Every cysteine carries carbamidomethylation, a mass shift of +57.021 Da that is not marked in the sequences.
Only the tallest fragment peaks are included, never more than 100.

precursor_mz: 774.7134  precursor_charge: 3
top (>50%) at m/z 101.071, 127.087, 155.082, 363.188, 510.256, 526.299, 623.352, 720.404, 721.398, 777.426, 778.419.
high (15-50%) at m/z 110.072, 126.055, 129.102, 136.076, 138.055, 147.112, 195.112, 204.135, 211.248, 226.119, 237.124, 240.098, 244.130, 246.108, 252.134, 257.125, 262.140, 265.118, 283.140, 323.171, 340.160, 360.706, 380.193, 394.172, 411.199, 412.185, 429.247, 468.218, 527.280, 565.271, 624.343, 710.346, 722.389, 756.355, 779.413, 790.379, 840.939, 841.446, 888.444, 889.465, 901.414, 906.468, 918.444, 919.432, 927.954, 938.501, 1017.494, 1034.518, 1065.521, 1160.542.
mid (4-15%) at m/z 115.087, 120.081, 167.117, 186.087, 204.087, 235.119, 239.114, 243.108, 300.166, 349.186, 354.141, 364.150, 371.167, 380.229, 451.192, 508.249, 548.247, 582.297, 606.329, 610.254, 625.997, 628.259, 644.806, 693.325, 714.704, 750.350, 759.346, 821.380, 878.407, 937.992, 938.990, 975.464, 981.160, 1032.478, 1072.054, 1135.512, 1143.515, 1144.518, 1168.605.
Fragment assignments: 101.071 [imm(Q)]; 127.087 [a2]; 129.102 [y1-H2O]; 147.112 [y1]; 155.082 [b2]; 167.117 [int PP-CO]; 186.087 [int QG]; 195.112 [int PP]; 204.135 [y2]; 226.119 [int PQ]; 243.108 [int QGG]; 252.134 [int GPP]; 257.125 [int QQ]; 283.140 [b3]; 323.171 [int PPQ]; 349.186 [int GPPP]; 360.706 [y7^2]; 371.167 [int QQGG]; 380.193 [int QGPP]; 394.172 [b4-NH3]; 411.199 [b4]; 412.185 [int QQ(deam)GP]; 429.247 [y4]; 451.192 [b5-NH3]; 468.218 [b5]; 508.249 [int PQQGP]; 526.299 [y5]; 548.247 [b6-NH3]; 565.271 [b6]; 606.329 [y6-NH3]; 623.352 [y6]; 720.404 [y7]; 777.426 [y8]; 790.379 [b8]; 901.414 [b9-NH3]; 906.468 [y9]; 918.444 [b9]; 927.954 [y18^2]; 975.464 [b10]; 1017.494 [y10-NH3]; 1032.478 [b11]; 1034.518 [y10]; 1143.515 [b12-NH3]; 1144.518 [b12-NH3 M+1]; 1160.542 [b12]
Suggested sequence: GPQQGPPQQGGQQQQ(deam)GPPPPQGK (prob. 99%)
Mods: deamidation on Q15; Molecular formula: C98H152N32O34; Calculated monoisotopic mass: 2321.1149 Da; Error: +1.5 ppm; Intensity explained: 55%; Backbone bonds with an ion: 19 of 22; Protein: Salivary acidic proline-rich phosphoprotein 1/2 (PRH1, P02810); Precursor neutral mass: 2321.118 Da; Residues the ladder does not order: G1-P2, P7-Q8, P20-Q21

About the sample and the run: Biological source: Homo sapiens. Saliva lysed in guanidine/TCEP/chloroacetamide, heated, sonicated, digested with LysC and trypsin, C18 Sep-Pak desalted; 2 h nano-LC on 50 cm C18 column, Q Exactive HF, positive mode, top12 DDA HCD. Conditions of this sample: material: stimulated saliva; extract: LysC and trypsin digest; method: nano-LC C18 reversed phase, Q Exactive HF, top12 DDA HCD. Fragmented using HCD.